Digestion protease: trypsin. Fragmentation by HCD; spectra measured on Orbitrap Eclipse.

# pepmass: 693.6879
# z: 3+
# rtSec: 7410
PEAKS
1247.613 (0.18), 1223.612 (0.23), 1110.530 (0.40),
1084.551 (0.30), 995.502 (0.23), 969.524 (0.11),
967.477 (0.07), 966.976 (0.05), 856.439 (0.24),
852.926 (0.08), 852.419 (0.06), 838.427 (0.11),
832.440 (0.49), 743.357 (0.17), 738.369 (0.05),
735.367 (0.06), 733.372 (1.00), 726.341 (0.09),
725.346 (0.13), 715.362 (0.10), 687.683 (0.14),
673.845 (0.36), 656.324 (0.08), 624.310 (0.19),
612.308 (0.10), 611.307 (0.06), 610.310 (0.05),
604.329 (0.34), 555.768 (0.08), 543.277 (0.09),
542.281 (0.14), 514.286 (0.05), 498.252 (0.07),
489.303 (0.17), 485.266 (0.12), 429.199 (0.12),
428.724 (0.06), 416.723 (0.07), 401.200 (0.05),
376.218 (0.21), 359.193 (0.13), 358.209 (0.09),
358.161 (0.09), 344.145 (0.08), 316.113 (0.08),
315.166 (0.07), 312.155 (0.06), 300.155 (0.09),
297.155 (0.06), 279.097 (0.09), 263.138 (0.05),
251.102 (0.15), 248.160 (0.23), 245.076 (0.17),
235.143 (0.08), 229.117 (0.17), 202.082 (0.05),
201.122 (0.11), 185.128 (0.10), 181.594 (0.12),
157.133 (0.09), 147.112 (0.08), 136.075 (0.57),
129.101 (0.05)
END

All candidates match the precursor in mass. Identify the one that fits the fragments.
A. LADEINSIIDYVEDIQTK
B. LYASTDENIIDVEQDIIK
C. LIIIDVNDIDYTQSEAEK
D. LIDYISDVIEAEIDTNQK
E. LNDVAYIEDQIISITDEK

Answer: A
b and y ions matched in the spectrum: 24 for A, 1 for B, 1 for C, 1 for D and 1 for E.

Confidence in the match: secure
Matched peaks: 147.112: y1 | 248.160: y2 | 376.218: y3 | 489.303: y4 | 604.329: y5 | 733.372: y6 | 832.440: y7 | 416.723: y7 2+ | 995.502: y8 | 498.252: y8 2+ | 1110.530: y9 | 555.768: y9 2+ | 1223.612: y10 | 612.308: y10 2+ | 185.128: b2 | 300.155: b3 | 429.199: b4 | 542.281: b5 | 656.324: b6 | 743.357: b7 | 856.439: b8 | 969.524: b9 | 1084.551: b10 | 1247.613: b11 | 129.101: y1-H2O | 358.209: y3-H2O | 359.193: y3-NH3 | 715.362: y6-H2O | 725.346: b7-H2O | 838.427: b8-H2O | 157.133: a2 | 401.200: a4 | 514.286: a5 | 687.683: parent-H2O 3+ | 201.122: internal-SI | 202.082: internal-NS | 229.117: internal-ID | 235.143: internal-YV-CO | 245.076: internal-DE | 251.102: internal-DY-CO | 263.138: internal-YV | 279.097: internal-DY | 297.155: internal-INS-H2O | 315.166: internal-INS | 316.113: internal-ADE | 344.145: internal-VED | 358.161: internal-DEI | 136.075: imm(Y)